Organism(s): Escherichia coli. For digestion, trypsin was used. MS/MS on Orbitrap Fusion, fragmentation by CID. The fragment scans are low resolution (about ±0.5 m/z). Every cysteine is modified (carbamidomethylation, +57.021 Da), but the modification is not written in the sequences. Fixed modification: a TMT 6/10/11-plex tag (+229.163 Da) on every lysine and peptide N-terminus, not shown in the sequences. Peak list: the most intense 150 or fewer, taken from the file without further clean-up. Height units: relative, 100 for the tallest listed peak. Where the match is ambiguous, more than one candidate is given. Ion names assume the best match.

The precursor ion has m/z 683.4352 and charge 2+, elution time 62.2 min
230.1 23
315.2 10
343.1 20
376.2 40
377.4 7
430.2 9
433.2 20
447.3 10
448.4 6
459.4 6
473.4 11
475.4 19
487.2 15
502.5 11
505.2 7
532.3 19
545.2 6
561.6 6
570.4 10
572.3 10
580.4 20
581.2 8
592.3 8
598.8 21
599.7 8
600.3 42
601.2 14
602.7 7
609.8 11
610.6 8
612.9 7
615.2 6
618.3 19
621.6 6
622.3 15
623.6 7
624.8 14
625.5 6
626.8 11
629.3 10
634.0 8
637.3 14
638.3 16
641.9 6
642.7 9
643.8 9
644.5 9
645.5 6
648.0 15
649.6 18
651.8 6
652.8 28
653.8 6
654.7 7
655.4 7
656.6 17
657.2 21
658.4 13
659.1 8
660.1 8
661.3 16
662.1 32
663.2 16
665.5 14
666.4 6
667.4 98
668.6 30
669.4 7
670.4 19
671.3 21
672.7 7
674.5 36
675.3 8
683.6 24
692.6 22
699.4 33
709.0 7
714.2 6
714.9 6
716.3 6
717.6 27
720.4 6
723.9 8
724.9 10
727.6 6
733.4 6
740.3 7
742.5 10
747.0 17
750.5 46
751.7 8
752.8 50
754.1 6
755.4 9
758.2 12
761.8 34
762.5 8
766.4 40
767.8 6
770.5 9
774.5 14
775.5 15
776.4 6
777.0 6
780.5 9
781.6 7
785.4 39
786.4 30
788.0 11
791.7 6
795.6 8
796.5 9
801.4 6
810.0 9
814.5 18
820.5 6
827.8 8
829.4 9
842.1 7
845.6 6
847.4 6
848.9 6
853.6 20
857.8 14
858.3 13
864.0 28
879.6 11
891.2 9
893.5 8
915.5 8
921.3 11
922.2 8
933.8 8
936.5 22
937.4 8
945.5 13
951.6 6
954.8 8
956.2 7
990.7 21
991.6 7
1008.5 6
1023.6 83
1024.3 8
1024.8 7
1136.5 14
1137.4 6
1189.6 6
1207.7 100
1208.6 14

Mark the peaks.
376.2 y1, 433.2 y2, 580.4 y3, 667.4 y4, 766.4 y5, 879.6 y6, 936.5 y7, 1023.6 y8, 343.1 b1, 430.2 b2, 487.2 b3, 600.3 b4, 699.4 b5, 915.5 b7-H2O, 315.2 a1, 674.5 precursor-H2O^2, 581.2 y3 iso1, 601.2 b4 iso1, 668.6 y4 iso1, 937.4 y7 iso1

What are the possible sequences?
ISGIVSFGK (prob. 0.99)

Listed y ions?
y1, y2, y3, y4, y5, y6, y7 and y8.

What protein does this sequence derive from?
DNA-directed RNA polymerase subunit beta' (rpoC, P0A8T8), residues 1159 to 1167.